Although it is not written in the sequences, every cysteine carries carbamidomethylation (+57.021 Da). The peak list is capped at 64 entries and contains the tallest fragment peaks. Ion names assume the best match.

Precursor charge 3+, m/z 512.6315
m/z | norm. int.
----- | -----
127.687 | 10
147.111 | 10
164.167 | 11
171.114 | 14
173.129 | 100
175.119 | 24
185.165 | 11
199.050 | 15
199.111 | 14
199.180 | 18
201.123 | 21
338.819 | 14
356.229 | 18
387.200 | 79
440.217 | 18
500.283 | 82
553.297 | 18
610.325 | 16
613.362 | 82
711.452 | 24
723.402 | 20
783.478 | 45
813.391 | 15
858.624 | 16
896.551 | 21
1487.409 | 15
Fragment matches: 175.119 -> y1 +R, 387.200 -> y3 +PD, 500.283 -> y4 +L, 613.362 -> y5 +I, 783.478 -> y7 +GL, 896.551 -> y8 +L, 201.123 -> b2 +TV, 173.129 -> a2, 171.114 -> int LG, 440.217 -> int PEAAA, 553.297 -> int PEAAAL
Leading candidate: TVPEAAALGLILPDR
Est. probability: 99%
Other candidates: none in contention
Mods: none
Molecular formula: C69H118N18O21
Intensity explained: 69%
Bond coverage: 7 of 14
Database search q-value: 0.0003

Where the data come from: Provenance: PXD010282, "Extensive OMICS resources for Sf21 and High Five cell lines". Organisms in this study: Spodoptera frugiperda and Trichoplusia ni. Sample details: strain: High Five; material: cells; extract: tryptic peptides, high pH reversed-phase prefractionated; method: MaxQuant Andromeda peak list, HCD FTMS. The sample was digested using trypsin. The software merged each recognised isotope cluster into one peak at charge 1.